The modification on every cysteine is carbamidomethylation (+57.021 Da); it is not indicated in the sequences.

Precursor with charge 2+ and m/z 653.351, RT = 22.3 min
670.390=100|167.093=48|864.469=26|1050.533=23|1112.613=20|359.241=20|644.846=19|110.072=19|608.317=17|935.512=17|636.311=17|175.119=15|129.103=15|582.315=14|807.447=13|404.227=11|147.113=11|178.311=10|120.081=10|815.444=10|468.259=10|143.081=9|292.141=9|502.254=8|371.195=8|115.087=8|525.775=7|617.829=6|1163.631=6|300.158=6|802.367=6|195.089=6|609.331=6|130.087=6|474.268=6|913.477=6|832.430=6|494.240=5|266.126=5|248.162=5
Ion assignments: 175.12 [y1 +R] | 359.24 [y3 +LA] | 474.27 [y4 +D] | 670.39 [y6 +PV] | 807.45 [y7 +H] | 404.23 [y7++] | 864.47 [y8 +G] | 935.51 [y9 +A] | 468.26 [y9++] | 1050.53 [y10 +D] | 525.78 [y10++] | 1163.63 [y11 +L] | 582.32 [y11++] | 617.83 [y12++ +A] | 143.08 [b2 +AA] | 371.20 [b4 +LD] | 636.31 [b7 +AGH] | 832.43 [b9 +PV] | 115.09 [a2] | 608.32 [a7] | 644.85 [precursor-NH3++] | 167.09 [int GH-CO] | 195.09 [int GH] | 266.13 [int AGH] | 292.14 [int GHP] | 300.16 [int ALD] | 110.07 [immonium H]
Call: AALDAGHPVDLAR
P(correct): 99%
Calculated mass: 1304.6837 Da
Explained intensity: 79%
Bonds covered: 10 of 12
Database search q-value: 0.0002
Precursor neutral mass: 1304.687 Da

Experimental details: Proteolysis: trypsin. Fragment spectra were generated by HCD and measured on Orbitrap Fusion Lumos.